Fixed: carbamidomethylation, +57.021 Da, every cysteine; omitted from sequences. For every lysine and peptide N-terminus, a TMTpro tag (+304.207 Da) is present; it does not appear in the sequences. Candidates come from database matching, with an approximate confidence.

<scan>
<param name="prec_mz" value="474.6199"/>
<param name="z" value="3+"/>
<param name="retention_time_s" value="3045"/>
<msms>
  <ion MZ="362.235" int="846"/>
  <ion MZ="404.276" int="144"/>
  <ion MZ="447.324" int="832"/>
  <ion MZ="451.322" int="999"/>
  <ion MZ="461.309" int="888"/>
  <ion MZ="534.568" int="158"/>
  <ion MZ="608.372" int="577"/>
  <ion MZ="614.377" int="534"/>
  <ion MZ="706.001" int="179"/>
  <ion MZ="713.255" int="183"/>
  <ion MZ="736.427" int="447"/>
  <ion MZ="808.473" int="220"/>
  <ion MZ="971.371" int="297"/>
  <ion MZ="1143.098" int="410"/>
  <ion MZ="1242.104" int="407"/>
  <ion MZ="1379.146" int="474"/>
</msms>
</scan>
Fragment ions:
451.322  y1
614.377  y2
404.276  b1
461.309  b2
608.372  b3
736.427  b4
Proposed peptide: VGFQAYK isolated at M+1
Chance of being right: 0.99
Elemental formula: C55[13C]14H107N11[15N]4O16
Calculated monoisotopic mass: 1419.8371 Da
From protein: ATP-binding cassette sub-family C member 4 (ABCC4, O15439)
Residues: 696-702
Residues whose order the peaks leave open: none

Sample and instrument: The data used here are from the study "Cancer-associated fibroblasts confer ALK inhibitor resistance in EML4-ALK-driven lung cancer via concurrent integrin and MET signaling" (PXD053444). Source species: Homo sapiens. The sample: run type: fraction series; extract: whole proteome (no phospho-enrichment); tmt channels: vehicle (DMSO) or ALK inhibitor (AL1), monoculture or coculture with fibroblasts, 4 replicates each; fraction: 24. Digest: trypsin. Data acquired on Q Exactive.